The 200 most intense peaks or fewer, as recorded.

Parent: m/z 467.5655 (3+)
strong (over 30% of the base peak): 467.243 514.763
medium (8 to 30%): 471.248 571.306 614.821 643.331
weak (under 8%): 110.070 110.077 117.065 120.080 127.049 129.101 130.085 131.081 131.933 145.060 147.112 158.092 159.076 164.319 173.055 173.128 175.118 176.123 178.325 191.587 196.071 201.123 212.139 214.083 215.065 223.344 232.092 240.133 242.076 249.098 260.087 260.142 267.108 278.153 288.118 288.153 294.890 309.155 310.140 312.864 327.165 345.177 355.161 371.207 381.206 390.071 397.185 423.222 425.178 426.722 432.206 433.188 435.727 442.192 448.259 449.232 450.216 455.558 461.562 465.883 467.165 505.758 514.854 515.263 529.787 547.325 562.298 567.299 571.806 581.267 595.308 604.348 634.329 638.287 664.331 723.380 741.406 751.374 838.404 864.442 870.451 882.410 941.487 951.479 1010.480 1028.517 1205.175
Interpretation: DGSISAEHGLGVMK
Match probability: 0.99
Formula: C58H97N17O21S
Calculated monoisotopic mass: 1399.6766 Da
Intensity explained: 56%
Protein match: D-lactate dehydrogenase 2, mitochondrial (Rt10032_c01g0437, A0A511K7V7)
Observed mass: 1399.675 Da
Peak annotations: 147.112 [y1]; 278.153 [y2]; 547.325 [y5]; 604.348 [y6]; 741.406 [y7]; 371.207 [y7(2+)]; 870.451 [y8]; 435.727 [y8(2+)]; 941.487 [y9]; 471.248 [y9(2+)]; 1028.517 [y10]; 514.763 [y10(2+)]; 571.306 [y11(2+)]; 381.206 [y11(3+)]; 614.821 [y12(2+)]; 643.331 [y13(2+)]; 173.055 [b2]; 260.087 [b3]; 129.101 [y1-H2O]; 130.085 [y1-NH3]; 260.142 [y2-H2O]; 426.722 [y8-H2O(2+)]; 505.758 [y10-H2O(2+)]; 562.298 [y11-H2O(2+)]; 634.329 [y13-H2O(2+)]; 242.076 [b3-H2O]; 355.161 [b4-H2O]; 442.192 [b5-H2O]; 145.060 [a2]; 232.092 [a3]; 461.562 [prec-H2O(3+)]; 131.081 [internal SA-CO]; 159.076 [internal SA]; 173.128 [internal SI-CO]; 201.123 [internal SI]; 249.098 [internal EH-H2O]; 267.108 [internal EH]; 288.118 [internal SAE]; 288.153 [internal SIS]; 345.177 [internal GSIS]; 425.178 [internal SAEH]; 110.070 [H immonium]; 515.263 [y10(2+) 13C]; 571.806 [y11(2+) 13C]

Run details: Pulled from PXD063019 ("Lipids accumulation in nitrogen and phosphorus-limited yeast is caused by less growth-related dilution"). Species in the dataset: Yarrowia lipolytica and Rhodotorula toruloides. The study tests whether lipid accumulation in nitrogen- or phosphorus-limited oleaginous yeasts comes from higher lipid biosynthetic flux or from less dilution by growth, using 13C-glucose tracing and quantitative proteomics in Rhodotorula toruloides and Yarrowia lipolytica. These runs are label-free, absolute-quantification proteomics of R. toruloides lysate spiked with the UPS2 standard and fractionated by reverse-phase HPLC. Conditions of this sample: strain: IFO0880; material: cells; method: label-free data-dependent acquisition, Orbitrap Fusion Lumos. Digestion protease: trypsin. MS/MS fragmentation: HCD.